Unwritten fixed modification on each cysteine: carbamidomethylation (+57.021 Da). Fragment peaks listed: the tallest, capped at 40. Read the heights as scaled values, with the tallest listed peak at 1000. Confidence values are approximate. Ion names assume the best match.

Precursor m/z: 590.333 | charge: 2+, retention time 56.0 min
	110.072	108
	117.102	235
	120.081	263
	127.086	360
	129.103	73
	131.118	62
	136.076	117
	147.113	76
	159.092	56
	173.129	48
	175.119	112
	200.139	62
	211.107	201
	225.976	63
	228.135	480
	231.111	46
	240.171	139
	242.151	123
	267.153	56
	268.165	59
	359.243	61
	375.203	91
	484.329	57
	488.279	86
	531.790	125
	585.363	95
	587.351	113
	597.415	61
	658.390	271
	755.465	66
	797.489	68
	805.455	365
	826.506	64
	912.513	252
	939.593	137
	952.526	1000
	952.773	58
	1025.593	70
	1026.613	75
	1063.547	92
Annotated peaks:
| m/z | ion |
|---|---|
| 120.081 | immonium F |
| 175.119 | y1 |
| 200.139 | a2 |
| 211.107 | b2-NH3 |
| 228.135 | b2 |
| 359.243 | y3 |
| 375.203 | b3 |
| 488.279 | y4 |
| 531.790 | y9-H2O(2+) |
| 587.351 | y5 |
| 658.390 | y6 |
| 805.455 | y7 |
| 952.526 | y8 |
Possible sequences:
#1 VQFFAVEIAR (near certain, 99%)
Chemical formula: C56H86N14O14
Monoisotopic mass: 1178.6448 Da
Matched intensity: 54%
Backbone bonds with an ion: 7 of 9
Observed mass: 1178.651 Da

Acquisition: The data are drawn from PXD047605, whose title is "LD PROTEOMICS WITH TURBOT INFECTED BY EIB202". The material is from Scophthalmus maximus. Conditions of this sample: material: liver lipid droplets; time: 48 hours post-injection; treatment: PBS injection (control). Proteins were digested with trypsin. Instrument: Q Exactive HF, HCD.